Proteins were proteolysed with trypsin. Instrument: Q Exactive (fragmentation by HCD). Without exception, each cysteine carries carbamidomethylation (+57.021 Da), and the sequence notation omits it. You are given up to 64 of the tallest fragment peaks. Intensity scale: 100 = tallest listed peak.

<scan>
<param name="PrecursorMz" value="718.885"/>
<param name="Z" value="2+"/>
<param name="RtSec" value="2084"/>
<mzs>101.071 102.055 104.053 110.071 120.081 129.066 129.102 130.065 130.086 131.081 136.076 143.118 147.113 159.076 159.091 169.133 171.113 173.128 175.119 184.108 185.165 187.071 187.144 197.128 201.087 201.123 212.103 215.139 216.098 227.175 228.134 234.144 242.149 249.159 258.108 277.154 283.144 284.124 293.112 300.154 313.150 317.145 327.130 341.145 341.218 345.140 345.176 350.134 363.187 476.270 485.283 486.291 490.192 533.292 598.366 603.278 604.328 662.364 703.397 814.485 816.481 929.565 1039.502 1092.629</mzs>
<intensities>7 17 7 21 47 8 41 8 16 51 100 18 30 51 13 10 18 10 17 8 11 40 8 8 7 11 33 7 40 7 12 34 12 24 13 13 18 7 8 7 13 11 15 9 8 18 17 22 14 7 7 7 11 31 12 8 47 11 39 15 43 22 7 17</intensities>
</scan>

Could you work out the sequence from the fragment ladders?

Precursor m/z 718.885 at 2+ works out to 1435.755 Da neutral mass.

y series, C-terminal residue first, counted from water plus a proton (19.018):
y1 147.113: +128.095 = K
y2 234.144: +87.031 = S
y3 363.187: +129.043 = E
y4 476.270: +113.083 = L/I
y5 533.292: +57.022 = G
y6 604.328: +71.036 = A
y7 703.397: +99.069 = V
y8 816.481: +113.084 = L/I
y9 929.565: +113.084 = L/I
y10 1092.629: +163.064 = Y
Difference between MH+ and the last y ion: 344.13 = a gap, left open

Starting from a proton (1.007), the b series reads from the N-terminus:
b2 159.076: +158.069 = a gap, perhaps A + S, or G + T
b3 216.098: +57.022 = G
b4 345.140: +129.042 = E

Result: [158.069 Da]GEYLLVAGLESK, incomplete where a mass is shown. L stands for leucine or isoleucine, which have the same mass.

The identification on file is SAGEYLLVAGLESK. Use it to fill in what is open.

158.069: SA, 158.069 by calculation
Total: 1435.756 Da calculated, 1435.755 Da from the precursor.

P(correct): 99%
Interpreted peaks: y1 147.113; y2 234.144; y3 363.187; y4 476.270; y5 533.292; y6 604.328; y7 703.397; y8 816.481; y9 929.565; y10 1092.629; b2 159.076; b3 216.098; b4 345.140; y1-H2O 129.102; y1-NH3 130.086; y3-H2O 345.176; b4-H2O 327.130; b5-H2O 490.192; b6-H2O 603.278; a2 131.081; a4 317.145; internal AG-CO 101.071; internal AG 129.066; internal VA-CO 143.118; internal VA 171.113; internal GE 187.071; internal LL 227.175; internal VAG 228.134; internal AGL 242.149; internal YL-CO 249.159; internal AGE 258.108; internal YL 277.154; internal EY 293.112; internal GLE 300.154; internal LVAG 341.218; internal GEY 350.134; imm E 102.055; imm Y 136.076